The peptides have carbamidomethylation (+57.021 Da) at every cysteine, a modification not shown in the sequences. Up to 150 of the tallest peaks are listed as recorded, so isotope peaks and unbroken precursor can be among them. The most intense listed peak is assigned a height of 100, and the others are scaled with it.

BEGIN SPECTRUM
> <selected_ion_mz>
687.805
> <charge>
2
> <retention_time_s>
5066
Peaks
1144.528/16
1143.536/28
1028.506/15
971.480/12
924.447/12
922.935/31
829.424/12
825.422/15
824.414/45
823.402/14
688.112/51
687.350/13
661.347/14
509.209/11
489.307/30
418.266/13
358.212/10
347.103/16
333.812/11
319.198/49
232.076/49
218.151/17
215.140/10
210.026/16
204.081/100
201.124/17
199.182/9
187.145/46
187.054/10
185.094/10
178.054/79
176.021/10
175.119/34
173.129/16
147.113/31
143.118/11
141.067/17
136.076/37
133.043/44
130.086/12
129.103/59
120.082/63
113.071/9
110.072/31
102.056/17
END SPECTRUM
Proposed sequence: CADGFYGDAVTAK (prob. 99%)
Theoretical neutral mass: 1373.5922 Da
Intensity explained: 57%
Neutral mass: 1373.595 Da
Stretches of unproven order: C1-A2, G7-D8
Ions assigned: 147.113 is y1+, 218.151 is y2+, 319.198 is y3+, 418.266 is y4+, 489.307 is y5+, 661.347 is y7+, 824.414 is y8+, 971.480 is y9+, 1028.506 is y10+, 1143.536 is y11+, 232.076 is b2+, 347.103 is b3+, 129.103 is y1-H2O+, 130.086 is y1-NH3+, 201.124 is y2-NH3+, 133.043 is a1+, 204.081 is a2+, 120.082 is Imm-F, 136.076 is Imm-Y, 825.422 is y8+ M+1

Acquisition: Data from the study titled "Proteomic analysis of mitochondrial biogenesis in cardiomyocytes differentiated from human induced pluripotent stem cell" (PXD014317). The study's record names Homo sapiens and Mus musculus. Experimental condition: material: iPSC-derived cardiomyocytes; time: day 39 of differentiation; extract: mitochondria-enriched protein extract. The proteins were cleaved with trypsin. Acquisition instrument: Q Exactive.